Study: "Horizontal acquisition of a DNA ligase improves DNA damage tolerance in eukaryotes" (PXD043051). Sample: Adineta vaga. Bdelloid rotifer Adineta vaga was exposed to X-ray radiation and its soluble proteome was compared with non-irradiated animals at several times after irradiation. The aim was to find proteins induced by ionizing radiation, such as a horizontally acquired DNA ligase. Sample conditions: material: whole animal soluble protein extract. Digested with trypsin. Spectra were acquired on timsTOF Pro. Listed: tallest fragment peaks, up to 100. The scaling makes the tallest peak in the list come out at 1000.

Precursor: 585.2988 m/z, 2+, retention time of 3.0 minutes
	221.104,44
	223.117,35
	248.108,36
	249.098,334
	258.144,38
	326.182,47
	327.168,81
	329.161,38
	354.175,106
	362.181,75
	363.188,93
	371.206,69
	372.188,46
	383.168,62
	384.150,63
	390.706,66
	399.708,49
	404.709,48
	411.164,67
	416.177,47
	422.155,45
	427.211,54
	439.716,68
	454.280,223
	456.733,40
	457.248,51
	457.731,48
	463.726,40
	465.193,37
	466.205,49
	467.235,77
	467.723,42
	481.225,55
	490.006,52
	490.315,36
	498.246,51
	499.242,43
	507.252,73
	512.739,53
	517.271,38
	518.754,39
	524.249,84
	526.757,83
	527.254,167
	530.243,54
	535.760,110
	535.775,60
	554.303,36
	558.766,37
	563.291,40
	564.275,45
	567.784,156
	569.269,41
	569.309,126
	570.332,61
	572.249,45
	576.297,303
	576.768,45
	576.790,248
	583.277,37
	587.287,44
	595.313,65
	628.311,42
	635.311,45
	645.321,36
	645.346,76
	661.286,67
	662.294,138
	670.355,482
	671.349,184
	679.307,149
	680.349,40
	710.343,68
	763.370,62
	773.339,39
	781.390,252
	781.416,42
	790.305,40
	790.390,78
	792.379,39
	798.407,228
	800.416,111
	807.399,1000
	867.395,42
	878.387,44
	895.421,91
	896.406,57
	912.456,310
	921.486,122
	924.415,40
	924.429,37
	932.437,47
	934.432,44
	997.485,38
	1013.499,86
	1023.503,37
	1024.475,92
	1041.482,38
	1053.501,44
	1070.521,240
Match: VGTNQTDGHLK (prob. 99%)
Elemental formula: C48H80N16O18
Matched intensity: 41%
Residues whose order the peaks leave open: H9-L10
Fragment matches: 454.280 -> y4, 569.309 -> y5, 670.355 -> y6, 798.407 -> y7, 399.708 -> y7²⁺, 912.456 -> y8, 456.733 -> y8²⁺, 1013.499 -> y9, 507.252 -> y9²⁺, 1070.521 -> y10, 535.760 -> y10²⁺, 258.144 -> b3, 372.188 -> b4, 773.339 -> b8, 1023.503 -> b10, 327.168 -> y6-NH3²⁺, 781.390 -> y7-NH3, 390.706 -> y7-H2O²⁺, 895.421 -> y8-NH3, 498.246 -> y9-H2O²⁺, 1053.501 -> y10-NH3, 526.757 -> y10-H2O²⁺, 527.254 -> y10-NH3²⁺, 354.175 -> b4-H2O, 583.277 -> b6-H2O, 576.297 -> precursor-H2O²⁺, 576.790 -> precursor-NH3²⁺, 411.164 -> TDGH internal